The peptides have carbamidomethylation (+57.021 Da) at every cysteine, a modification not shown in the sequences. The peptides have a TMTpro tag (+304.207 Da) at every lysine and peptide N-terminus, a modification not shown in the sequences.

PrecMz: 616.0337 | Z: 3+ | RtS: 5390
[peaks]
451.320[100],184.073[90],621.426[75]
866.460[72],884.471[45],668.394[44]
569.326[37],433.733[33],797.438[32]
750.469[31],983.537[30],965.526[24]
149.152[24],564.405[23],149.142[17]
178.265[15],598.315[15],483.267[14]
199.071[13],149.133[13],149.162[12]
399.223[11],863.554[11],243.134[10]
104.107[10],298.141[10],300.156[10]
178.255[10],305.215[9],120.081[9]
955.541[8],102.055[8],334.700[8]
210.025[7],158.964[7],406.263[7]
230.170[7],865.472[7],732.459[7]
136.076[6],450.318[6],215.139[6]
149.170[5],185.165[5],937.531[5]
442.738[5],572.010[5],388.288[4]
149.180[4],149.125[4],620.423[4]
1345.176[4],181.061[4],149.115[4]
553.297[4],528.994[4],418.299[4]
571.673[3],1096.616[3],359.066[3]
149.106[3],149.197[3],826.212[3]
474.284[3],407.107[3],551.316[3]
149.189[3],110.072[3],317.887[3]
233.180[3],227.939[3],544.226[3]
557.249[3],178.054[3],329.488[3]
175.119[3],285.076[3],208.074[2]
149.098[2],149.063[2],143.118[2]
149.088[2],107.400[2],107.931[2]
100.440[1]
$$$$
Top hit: TYVESVLEGIK, 99%
Chemical formula: C72[13C]14H142N14[15N]4O25; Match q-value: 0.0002; From protein: N6-Methyl-AMP deaminase (Mapda, Q80SY6)
Marked peaks:
immonium E: 102.055
immonium Y: 136.076
int LE-CO: 215.139
int LE: 243.134
int LEG: 300.156
cleaved tag: 305.215
int VLEG: 399.223
b1: 406.263
y1: 451.320
b2-H2O: 551.316
y2: 564.405
b2: 569.326
y3: 621.426
b3: 668.394
y4-H2O: 732.459
y4: 750.469
b4: 797.438
y5: 863.554
b5-H2O: 866.460
b5: 884.471
a6: 955.541
b6-H2O: 965.526
b6: 983.537
b7: 1096.616

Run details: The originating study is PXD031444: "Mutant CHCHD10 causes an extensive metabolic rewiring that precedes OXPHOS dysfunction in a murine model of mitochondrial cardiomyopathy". This one is from Mus musculus. Heart tissue was minced, homogenized and lysed in 9 M urea, 50 mM Tris pH 8 with phosphatase and protease inhibitors. LC-MS/MS was run on an Orbitrap Fusion Lumos. Experimental condition: material: heart. The peptides come from proteins digested with trypsin. Acquisition: HCD on Orbitrap Fusion Lumos.